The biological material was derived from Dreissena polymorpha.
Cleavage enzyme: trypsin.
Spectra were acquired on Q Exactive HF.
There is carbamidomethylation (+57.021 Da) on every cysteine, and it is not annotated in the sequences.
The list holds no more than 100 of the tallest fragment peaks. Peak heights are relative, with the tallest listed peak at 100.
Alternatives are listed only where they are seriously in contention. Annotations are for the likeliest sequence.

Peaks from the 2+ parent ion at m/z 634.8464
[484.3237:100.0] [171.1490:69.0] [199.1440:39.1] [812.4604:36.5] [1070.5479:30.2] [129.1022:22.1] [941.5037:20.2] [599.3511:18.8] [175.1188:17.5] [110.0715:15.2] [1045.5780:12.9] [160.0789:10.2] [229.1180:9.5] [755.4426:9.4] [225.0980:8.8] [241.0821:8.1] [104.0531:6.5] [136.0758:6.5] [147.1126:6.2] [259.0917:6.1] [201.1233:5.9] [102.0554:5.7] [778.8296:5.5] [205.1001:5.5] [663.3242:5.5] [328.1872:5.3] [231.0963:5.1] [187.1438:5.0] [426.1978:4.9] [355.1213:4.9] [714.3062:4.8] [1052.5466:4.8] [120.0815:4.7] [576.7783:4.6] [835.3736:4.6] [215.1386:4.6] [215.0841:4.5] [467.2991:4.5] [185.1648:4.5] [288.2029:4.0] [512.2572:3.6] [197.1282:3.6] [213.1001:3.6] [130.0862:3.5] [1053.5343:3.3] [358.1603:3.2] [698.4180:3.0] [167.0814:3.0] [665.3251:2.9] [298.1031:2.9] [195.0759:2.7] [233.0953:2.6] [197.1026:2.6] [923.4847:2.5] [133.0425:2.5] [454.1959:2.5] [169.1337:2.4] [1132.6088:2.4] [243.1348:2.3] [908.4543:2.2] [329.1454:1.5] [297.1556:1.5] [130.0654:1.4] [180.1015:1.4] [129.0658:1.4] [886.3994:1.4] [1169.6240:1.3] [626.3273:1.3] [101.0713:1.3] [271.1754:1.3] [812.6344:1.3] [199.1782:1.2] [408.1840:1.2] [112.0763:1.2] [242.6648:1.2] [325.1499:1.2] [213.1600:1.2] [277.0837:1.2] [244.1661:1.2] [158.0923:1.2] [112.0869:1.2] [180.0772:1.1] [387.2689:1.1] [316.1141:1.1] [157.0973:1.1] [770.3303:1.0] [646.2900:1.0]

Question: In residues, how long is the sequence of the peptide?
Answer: A total of 12 residues.

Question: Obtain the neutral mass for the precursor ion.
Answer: First m/z − 1.00728, then × 2: 1267.678 Da.

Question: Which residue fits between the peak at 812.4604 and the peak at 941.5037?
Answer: The residue mass of glutamate (E) is 129.0426, which matches the gap of 129.0433.

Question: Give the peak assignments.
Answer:
* 102.0554 = imm(E)
* 112.0869 = imm(R-NH3)
* 129.1022 = int. GV-CO
* 157.0973 = int. GV
* 158.0923 = y1-NH3
* 169.1337 = int. PV-CO
* 171.1490 = a2
* 175.1188 = y1
* 185.1648 = int. VL-CO
* 197.1282 = int. PV
* 199.1440 = b2
* 201.1233 = int. VE-CO
* 213.1600 = int. VL
* 229.1180 = int. VE
* 231.0963 = int. EE-CO
* 241.0821 = int. EE-H2O
* 259.0917 = int. EE
* 271.1754 = y2-NH3
* 288.2029 = y2
* 298.1031 = int. EEG-H2O
* 316.1141 = int. EEG
* 328.1872 = b3
* 329.1454 = int. GGVD
* 358.1603 = int. VEE
* 387.2689 = y3
* 467.2991 = y4-NH3
* 484.3237 = y4
* 599.3511 = y5
* 626.3273 = precursor-NH3^2
* 698.4180 = y6
* 755.4426 = y7
* 812.4604 = y8
* 941.5037 = y9
* 1052.5466 = y10-H2O
* 1070.5479 = y10
* 1169.6240 = y11

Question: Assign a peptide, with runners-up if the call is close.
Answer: VVEEGGVDPVLR (0.99)

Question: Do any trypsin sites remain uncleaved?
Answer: Missed cleavages: none.

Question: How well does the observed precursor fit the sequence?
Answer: Calculated m/z: 634.8459; error: +0.8 ppm.

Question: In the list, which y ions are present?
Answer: y1, y2, y3, y4, y5, y6, y7, y8, y9, y10 and y11.